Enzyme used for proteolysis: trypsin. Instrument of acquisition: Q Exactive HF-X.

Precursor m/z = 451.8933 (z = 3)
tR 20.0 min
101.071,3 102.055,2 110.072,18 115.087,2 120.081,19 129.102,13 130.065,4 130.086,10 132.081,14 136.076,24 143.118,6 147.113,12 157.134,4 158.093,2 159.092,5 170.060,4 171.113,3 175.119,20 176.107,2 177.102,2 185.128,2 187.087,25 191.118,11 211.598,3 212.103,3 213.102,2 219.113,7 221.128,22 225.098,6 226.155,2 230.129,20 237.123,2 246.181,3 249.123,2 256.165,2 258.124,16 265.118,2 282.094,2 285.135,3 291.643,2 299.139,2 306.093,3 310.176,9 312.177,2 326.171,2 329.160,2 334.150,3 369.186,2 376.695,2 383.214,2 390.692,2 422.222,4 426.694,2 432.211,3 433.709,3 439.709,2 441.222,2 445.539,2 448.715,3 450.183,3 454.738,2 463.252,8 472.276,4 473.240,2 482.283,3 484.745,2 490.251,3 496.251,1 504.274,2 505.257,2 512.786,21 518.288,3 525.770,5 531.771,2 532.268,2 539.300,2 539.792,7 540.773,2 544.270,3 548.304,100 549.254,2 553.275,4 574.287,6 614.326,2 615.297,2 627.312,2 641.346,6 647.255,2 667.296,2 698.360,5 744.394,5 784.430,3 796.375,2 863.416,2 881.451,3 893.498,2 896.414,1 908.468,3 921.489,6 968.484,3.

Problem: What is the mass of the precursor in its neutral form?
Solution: From (m/z − 1.00728) × 3 we get 1352.658 Da.

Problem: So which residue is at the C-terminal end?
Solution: K (lysine).

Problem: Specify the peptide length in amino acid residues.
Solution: Number of residues: 11.

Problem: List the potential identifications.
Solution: TFHSHGITYYK
Confidence: 99%
Other contenders: n/a

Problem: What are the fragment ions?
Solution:
immonium H 110.072
immonium F 120.081
y1-H2O 129.102
y1-NH3 130.086
immonium Y 136.076
y1 147.113
a2 221.128
y3²⁺ 237.123
b2 249.123
y2 310.176
b6²⁺ 334.150
y9³⁺ 369.186
b7²⁺ 390.692
b8-H2O²⁺ 432.211
y3 473.240
y8²⁺ 484.745
y9-H2O²⁺ 544.270
y9²⁺ 553.275
y4 574.287
b6 667.296
y6 744.394
b8-H2O 863.416
y7 881.451
y8 968.484